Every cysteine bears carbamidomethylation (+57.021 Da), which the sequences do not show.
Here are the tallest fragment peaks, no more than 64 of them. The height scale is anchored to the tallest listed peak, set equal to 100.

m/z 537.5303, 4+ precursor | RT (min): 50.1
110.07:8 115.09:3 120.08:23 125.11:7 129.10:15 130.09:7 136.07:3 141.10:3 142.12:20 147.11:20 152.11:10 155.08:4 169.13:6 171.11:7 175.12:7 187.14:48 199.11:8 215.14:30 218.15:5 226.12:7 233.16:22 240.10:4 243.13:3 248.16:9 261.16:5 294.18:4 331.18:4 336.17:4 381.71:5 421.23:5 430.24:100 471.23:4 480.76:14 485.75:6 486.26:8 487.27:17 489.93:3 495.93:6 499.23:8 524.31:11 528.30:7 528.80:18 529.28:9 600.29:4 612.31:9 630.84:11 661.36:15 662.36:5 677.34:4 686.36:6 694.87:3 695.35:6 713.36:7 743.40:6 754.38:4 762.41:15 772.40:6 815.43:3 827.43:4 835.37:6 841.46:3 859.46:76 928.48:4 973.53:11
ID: FIEGASGPQSSIPAKDKEASK
Match probability: 0.90
Modified residues: none | Molecular formula: C93H151N25O33 | Matched intensity: 52% | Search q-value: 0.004 | Protein: Sodium-dependent phosphate transport protein 2B (Slc34a2, Q9DBP0) | Residues: 17-37 | Species: Mus musculus | Neutral mass: 2146.092 Da
Assigned peaks:
- y8-NH3++, 430.24
- y8-NH3, 859.46
- int(IE-CO), 215.14
- immonium F, 120.08
- a2, 233.16
- y1, 147.11
- y9++, 487.27
- y1-H2O, 129.10
- y9, 973.53
- y12++, 630.84
- y1-NH3, 130.09
- int(PQ), 226.12
- y14++, 743.40
- y13-NH3++, 686.36
- y14+++, 495.93
- b2, 261.16
- y6, 677.34
- int(GP), 155.08
- y13++, 694.87
- int(IE), 243.13
- y16++, 815.43

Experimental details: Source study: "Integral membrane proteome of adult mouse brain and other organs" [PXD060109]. Source species: Mus musculus. The sample: genotype: wild type; material: lung; extract: integral membrane fraction (carbonate-extracted); time: adult. Enzyme used for proteolysis: trypsin.